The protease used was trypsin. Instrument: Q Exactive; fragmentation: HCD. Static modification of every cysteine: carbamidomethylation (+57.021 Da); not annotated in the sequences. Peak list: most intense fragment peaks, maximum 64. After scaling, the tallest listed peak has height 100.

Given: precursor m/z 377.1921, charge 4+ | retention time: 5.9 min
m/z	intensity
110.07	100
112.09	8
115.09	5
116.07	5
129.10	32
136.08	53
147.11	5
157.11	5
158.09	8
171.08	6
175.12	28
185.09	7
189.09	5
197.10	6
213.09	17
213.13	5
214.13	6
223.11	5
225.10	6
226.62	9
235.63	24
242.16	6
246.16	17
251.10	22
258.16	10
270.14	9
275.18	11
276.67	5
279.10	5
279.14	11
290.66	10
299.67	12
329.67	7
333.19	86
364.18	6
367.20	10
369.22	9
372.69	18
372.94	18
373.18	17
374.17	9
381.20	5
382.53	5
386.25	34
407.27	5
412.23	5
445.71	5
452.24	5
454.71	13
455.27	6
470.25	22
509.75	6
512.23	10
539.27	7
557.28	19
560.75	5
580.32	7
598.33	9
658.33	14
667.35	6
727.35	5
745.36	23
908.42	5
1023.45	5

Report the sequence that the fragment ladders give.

The 4+ precursor at m/z 377.1921 corresponds to a neutral mass of 1504.739 Da.

The y ladder begins at 19.018 (water plus a proton) and is read from the C-terminus:
y1 175.12: +156.10 = R
y2 246.16: +71.04 = A
y3 333.19: +87.03 = S
y4 470.25: +137.06 = H
y5 557.28: +87.03 = S
y6 658.33: +101.05 = T
y7 745.36: +87.03 = S
y8 908.42: +163.06 = Y
y9 1023.45: +115.03 = D
Beyond the last y ion, up to the whole peptide (MH+): 482.30 = a gap of unknown composition

b series, N-terminal end first, starting from the mass of a proton (1.007):
b2 258.16: +257.15 = a gap, perhaps E + K, or R + T
b3 386.25: +128.09 = K
b5 598.33: +212.08 = a gap, perhaps D + P

Given the precursor mass, the b ion at 386.25 and the y ion at 1023.45 break bonds that are 97.05 apart: P

These singly charged ions give only part of the sequence: <257.15>KPDYSTSHSAR.

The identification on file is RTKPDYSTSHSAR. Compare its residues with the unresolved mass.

257.15: RT, 257.149 by calculation
The whole peptide comes to 1504.738 Da, against 1504.739 measured.

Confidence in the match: very strong
Assignments:
- 110.07: Imm-H
- 112.09: Imm-R-NH3
- 136.08: Imm-Y
- 157.11: y(1)-H2O
- 158.09: y(1)-NH3
- 171.08: internal ST-H2O
- 175.12: y(1)
- 185.09: internal PD-CO
- 189.09: internal ST
- 197.10: internal SH-CO
- 213.09: internal PD
- 223.11: internal YS-CO
- 225.10: internal SH
- 226.62: y(4)-H2O²⁺
- 235.63: y(4)²⁺
- 242.16: b(4)²⁺
- 246.16: y(2)
- 251.10: internal YS
- 258.16: b(2)
- 270.14: y(5)-H2O²⁺
- 279.10: internal DY
- 279.14: y(5)²⁺
- 290.66: b(5)-H2O²⁺
- 299.67: b(5)²⁺
- 329.67: y(6)²⁺
- 333.19: y(3)
- 364.18: y(7)-H2O²⁺
- 369.22: b(3)-NH3
- 372.69: prec-H2O⁴⁺
- 372.94: prec-NH3⁴⁺
- 373.18: y(7)²⁺
- 374.17: y(10)³⁺
- 381.20: b(6)²⁺
- 386.25: b(3)
- 445.71: y(8)-H2O²⁺
- 452.24: y(4)-H2O
- 454.71: y(8)²⁺
- 470.25: y(4)
- 509.75: b(9)-H2O²⁺
- 512.23: y(9)²⁺
- 539.27: y(5)-H2O
- 557.28: y(5)
- 560.75: y(10)²⁺
- 580.32: b(5)-H2O
- 598.33: b(5)
- 658.33: y(6)
- 727.35: y(7)-H2O
- 745.36: y(7)
- 908.42: y(8)
- 1023.45: y(9)